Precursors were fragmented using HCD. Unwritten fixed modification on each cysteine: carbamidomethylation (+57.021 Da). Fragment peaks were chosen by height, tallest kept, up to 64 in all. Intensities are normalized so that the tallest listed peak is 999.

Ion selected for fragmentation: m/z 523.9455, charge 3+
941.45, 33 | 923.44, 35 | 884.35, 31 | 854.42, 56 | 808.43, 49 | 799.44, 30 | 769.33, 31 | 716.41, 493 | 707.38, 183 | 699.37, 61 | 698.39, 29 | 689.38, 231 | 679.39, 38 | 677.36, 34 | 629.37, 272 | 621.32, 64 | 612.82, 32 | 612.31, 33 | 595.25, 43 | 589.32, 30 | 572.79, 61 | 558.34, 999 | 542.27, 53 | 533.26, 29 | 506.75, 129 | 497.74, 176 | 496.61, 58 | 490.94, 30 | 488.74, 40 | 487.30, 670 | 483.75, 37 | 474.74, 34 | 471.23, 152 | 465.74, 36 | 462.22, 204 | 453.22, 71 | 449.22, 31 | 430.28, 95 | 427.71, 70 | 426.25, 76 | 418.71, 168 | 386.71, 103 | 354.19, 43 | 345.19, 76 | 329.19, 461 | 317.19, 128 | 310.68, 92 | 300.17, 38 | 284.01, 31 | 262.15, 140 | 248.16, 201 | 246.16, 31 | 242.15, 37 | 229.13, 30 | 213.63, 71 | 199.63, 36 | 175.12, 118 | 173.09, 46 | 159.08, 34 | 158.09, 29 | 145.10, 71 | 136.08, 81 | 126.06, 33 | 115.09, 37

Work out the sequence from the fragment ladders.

Given a precursor m/z of 523.9455 and a charge of 3+, the neutral mass equals 1568.815 Da.

y ladder (C-terminus first), start = water + proton (19.018):
y1 175.12: +156.10 = R
y2 246.16: +71.04 = A
y3 317.19: +71.03 = A
y4 430.28: +113.09 = L/I
y5 487.30: +57.02 = G
y6 558.34: +71.04 = A
y7 629.37: +71.03 = A
y8 716.41: +87.04 = S
Mass difference, last y ion to MH+: 853.41 = an unresolved gap

Stepping through the b ions from the N-terminus, beginning from a proton (1.007):
b2 173.09: +172.08 = a gap consistent with A + T
b3 329.19: +156.10 = R
b4 426.25: +97.06 = P
b ion 707.38: +281.13 = an unresolved gap
b ion 854.42: +147.04 = M(+15.99)
b ion 941.45: +87.03 = S

Reading, N- to C-terminus: [172.08]RP[281.13]M(+15.99)SAAGLAAR (unresolved stretches are given as masses). L stands for leucine or isoleucine, which have the same mass.

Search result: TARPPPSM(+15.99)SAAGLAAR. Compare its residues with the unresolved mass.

The gap of 172.08 is TA, calculated 172.085.
The gap of 281.13 is PPS, calculated 281.138.
Calculated mass 1568.809 Da; observed 1568.815 Da.

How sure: 0.99
Assignments: 558.34 [y6+]; 487.30 [y5+]; 716.41 [y8+]; 329.19 [b3+]; 629.37 [y7+]; 689.38 [b7-H2O+]; 462.22 [b9-H2O++]; 707.38 [b7+]; 497.74 [b10-H2O++]; 418.71 [b8-H2O++]; 471.23 [b9++]; 262.15 [b5++]; 506.75 [b10++]; 317.19 [y3+]; 175.12 [y1+]; 430.28 [y4+]; 310.68 [b6++]; 426.25 [b4+]; 345.19 [b7-H2O++]; 213.63 [b4++]; 145.10 [a2+]; 427.71 [b8++]; 621.32 [y13++]; 699.37 [y14++]; 572.79 [y12++]; 854.42 [b8+]; 542.27 [b11++]; 173.09 [b2+]; 354.19 [b7++]; 300.17 [y3-NH3+]; 679.39 [a7+]; 242.15 [AGL internal]; 923.44 [b9-H2O+]; 159.08 [SA internal]; 612.31 [y13-H2O++]; 941.45 [b9+]; 246.16 [y2+]; 799.44 [y9-CH4SO+]; 229.13 [y2-NH3+]; 589.32 [y13-CH4SO++]; 533.26 [b11-H2O++]; 158.09 [y1-NH3+]; 698.39 [y8-H2O+]